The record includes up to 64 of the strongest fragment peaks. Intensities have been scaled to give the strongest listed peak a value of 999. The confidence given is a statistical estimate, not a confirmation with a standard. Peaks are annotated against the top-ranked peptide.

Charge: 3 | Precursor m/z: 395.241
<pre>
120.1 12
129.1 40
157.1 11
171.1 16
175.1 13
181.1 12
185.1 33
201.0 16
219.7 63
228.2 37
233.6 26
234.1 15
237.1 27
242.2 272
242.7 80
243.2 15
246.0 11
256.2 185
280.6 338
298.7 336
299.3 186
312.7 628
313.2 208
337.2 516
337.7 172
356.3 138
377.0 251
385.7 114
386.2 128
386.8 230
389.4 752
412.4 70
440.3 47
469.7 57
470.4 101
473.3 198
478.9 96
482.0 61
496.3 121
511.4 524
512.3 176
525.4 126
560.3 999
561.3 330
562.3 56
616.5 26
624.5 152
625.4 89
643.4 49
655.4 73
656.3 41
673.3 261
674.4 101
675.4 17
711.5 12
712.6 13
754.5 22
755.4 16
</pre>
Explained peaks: 473.3 y3, 237.1 y3^2+, 560.3 y4, 280.6 y4^2+, 673.3 y5, 337.2 y5^2+, 386.8 y6^2+, 478.9 y8^2+, 228.2 b2, 412.4 b4, 511.4 b5, 256.2 b5^2+, 624.5 b6, 312.7 b6^2+, 711.5 b7, 356.3 b7^2+, 129.1 y1-H2O, 655.4 y5-H2O, 754.5 y6-H2O, 389.4 prec-H2O^3+, 512.3 b5 isotope, 561.3 y4 isotope, 674.4 y5 isotope
Top hit: VKLAVLSYYK [99%]
Chemical formula: C58H94N12O14 | Calculated mass: 1182.7012 Da | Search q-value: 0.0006 | Protein match: Ubiquitin-ribosomal protein eS31 fusion protein (RPS31, P05759) | Species: Saccharomyces cerevisiae | Observed mass: 1182.701 Da

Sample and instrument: Sample origin: Saccharomyces cerevisiae. Recorded for this sample: material: Rad3-protein A immunoprecipitate (TFIIH) from whole-cell extract; medium: CSM minus leucine; extract: IgG pull-down, TEV elution, trypsin digest. The enzyme used for digestion was trypsin. Data acquired on Orbitrap Eclipse. Fragment m/z values are accurate only to about 0.5.